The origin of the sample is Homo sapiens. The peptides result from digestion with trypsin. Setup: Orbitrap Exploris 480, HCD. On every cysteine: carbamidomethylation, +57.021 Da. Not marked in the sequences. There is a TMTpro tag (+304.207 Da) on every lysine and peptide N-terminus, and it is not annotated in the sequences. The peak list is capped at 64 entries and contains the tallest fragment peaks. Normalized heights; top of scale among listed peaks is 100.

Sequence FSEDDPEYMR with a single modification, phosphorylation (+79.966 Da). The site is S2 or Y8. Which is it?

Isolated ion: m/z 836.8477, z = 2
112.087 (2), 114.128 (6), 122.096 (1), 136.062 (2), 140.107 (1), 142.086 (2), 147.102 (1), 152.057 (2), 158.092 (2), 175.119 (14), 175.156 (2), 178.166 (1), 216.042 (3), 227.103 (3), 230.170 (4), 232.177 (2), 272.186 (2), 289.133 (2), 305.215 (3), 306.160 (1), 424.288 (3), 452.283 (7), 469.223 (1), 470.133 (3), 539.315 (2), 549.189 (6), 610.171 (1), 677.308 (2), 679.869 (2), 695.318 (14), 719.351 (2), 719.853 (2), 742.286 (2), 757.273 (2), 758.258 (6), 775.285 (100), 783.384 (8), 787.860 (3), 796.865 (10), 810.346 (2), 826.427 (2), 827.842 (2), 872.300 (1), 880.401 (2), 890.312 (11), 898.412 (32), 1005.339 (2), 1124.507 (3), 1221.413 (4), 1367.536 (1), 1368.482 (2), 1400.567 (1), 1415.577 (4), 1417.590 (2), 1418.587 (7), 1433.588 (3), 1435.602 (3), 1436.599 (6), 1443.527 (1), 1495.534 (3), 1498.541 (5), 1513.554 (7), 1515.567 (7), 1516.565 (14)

With the modification at Y8, the peptide reads FSEDDPEY[Phospho]MR. Y8 fits y5 at 775.285, y6 at 890.312 and b5 at 898.412; the alternative, S2, fails to.

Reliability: 99%
Peak identities:
ion	m/z
imm R-NH3	112.087
y1-NH3	158.092
y1	175.119
imm Y(ph)	216.042
internal PE	227.103
y2-NH3	289.133
tag ion	305.215
y2	306.160
a1	424.288
b1	452.283
internal PEY[Phospho]	470.133
b2	539.315
y3	549.189
y5-H2O	757.273
y5-NH3	758.258
y5	775.285
b4	783.384
precursor-H3PO4²⁺	787.860
precursor-H2O²⁺	827.842
y6-H2O	872.300
b5-H2O	880.401
y6	890.312
b5	898.412
y7	1005.339
b7	1124.507
y9	1221.413
b8	1367.536